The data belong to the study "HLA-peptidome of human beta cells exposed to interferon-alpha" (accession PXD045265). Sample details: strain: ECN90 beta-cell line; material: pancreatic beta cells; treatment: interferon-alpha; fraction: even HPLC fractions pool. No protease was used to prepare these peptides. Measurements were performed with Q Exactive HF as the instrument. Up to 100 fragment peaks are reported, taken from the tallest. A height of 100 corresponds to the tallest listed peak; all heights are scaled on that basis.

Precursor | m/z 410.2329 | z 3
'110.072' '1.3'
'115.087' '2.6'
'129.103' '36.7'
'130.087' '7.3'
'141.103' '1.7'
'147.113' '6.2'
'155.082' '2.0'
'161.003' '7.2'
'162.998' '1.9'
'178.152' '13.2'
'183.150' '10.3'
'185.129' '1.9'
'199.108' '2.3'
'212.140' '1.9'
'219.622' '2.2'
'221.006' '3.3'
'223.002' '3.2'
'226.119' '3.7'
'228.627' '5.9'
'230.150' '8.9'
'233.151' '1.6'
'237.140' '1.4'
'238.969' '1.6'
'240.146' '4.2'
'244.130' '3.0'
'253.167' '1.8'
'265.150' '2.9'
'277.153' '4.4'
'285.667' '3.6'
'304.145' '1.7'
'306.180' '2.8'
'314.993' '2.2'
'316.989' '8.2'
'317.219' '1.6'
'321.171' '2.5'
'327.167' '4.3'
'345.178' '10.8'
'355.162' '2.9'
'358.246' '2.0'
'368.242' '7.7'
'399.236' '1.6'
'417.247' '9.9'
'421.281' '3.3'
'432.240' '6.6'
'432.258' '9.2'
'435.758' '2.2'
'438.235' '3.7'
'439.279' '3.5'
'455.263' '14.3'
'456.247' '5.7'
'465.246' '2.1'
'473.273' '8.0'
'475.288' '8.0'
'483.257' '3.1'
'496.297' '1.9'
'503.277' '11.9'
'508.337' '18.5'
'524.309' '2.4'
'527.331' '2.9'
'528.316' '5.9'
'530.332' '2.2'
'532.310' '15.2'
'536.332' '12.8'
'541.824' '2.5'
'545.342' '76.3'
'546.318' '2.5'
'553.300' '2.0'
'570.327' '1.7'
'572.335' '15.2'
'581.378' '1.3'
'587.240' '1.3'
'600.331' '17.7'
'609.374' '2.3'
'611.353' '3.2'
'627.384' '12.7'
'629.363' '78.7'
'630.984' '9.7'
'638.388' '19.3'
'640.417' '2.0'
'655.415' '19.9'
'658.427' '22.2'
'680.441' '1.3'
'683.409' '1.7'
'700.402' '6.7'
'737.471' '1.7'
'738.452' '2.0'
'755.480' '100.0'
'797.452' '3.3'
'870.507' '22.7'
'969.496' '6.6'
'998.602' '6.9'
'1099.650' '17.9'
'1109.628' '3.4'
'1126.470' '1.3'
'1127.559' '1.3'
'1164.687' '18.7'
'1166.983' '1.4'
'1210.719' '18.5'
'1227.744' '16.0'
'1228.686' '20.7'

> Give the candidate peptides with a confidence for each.
RM[Oxidation]KPAPGTGGLK 0.99

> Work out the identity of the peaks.
129.103 is y1-H2O; 130.087 is y1-NH3; 147.113 is y1; 240.146 is b2-CH4SO; 265.150 is b4²⁺; 304.145 is b2; 306.180 is y7-H2O²⁺; 317.219 is y3; 368.242 is b3-CH4SO; 432.240 is b3; 475.288 is y5; 532.310 is y6; 536.332 is b5-CH4SO; 572.335 is a5; 600.331 is b5; 611.353 is y7-H2O; 629.363 is y7; 700.402 is y8; 797.452 is y9; 969.496 is b10; 1228.686 is p
Looks chimeric with: KTKDPIIREK (3+, m/z 409.92): 230.150 is b2; 358.246 is b3; 432.258 is y3; 473.273 is b4; 545.342 is y4; 570.327 is b5; 658.427 is y5; 683.409 is b6; 755.480 is y6; 870.507 is y7; 998.602 is y8; 1099.650 is y9